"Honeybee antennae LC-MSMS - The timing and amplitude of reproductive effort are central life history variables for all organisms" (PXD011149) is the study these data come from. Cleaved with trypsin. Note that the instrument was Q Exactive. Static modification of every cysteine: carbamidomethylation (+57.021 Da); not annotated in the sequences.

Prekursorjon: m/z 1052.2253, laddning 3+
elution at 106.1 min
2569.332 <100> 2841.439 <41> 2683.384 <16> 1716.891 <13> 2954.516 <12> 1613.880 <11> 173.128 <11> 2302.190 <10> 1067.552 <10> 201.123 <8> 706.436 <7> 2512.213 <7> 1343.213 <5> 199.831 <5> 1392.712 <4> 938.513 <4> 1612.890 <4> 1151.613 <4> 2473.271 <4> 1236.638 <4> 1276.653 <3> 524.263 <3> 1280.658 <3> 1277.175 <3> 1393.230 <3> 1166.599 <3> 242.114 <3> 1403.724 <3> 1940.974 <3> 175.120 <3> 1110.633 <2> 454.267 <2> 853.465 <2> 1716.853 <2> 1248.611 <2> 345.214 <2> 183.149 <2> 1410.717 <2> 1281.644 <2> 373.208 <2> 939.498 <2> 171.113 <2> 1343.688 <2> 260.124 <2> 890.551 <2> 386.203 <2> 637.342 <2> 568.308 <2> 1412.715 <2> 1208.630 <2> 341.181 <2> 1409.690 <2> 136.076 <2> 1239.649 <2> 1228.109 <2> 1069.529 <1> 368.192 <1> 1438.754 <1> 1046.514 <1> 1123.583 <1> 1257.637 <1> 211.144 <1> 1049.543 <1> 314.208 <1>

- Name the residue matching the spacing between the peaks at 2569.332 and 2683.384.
  A difference of 114.052 is observed; it matches asparagine (N), residue mass 114.043.

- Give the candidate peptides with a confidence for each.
  SIIGTNPGLGFRPQPPLENVESTLIWYR (prob. 0.99)

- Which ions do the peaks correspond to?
  m/z 175.120: y(1)+
m/z 524.263: y(3)+
m/z 637.342: y(4)+
m/z 938.513: y(7)+
m/z 1067.552: y(8)+
m/z 1166.599: y(9)+
m/z 1280.658: y(10)+
m/z 1409.690: y(11)+
m/z 1716.891: y(14)+
m/z 1049.543: y(17)++
m/z 2302.190: y(19)+
m/z 1151.613: y(19)++
m/z 1236.638: y(21)++
m/z 2569.332: y(22)+
m/z 2683.384: y(23)+
m/z 1392.712: y(24)++
m/z 2841.439: y(25)+
m/z 2954.516: y(26)+
m/z 201.123: b(2)+
m/z 314.208: b(3)+
m/z 853.465: b(9)+
m/z 1438.754: b(14)+
m/z 1276.653: y(22)-NH3++
m/z 1412.715: y(25)-NH3++
m/z 454.267: b(5)-H2O+
m/z 568.308: b(6)-H2O+
m/z 173.128: a(2)+
m/z 171.113: int(IG)
m/z 183.149: int(PL-CO)
m/z 211.144: int(PL)
m/z 386.203: int(IGTN)
m/z 136.076: Imm-Y

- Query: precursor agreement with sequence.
  The calculated m/z is 1052.2276, so the error is -2.2 ppm.

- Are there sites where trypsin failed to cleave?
  The peptide contains none.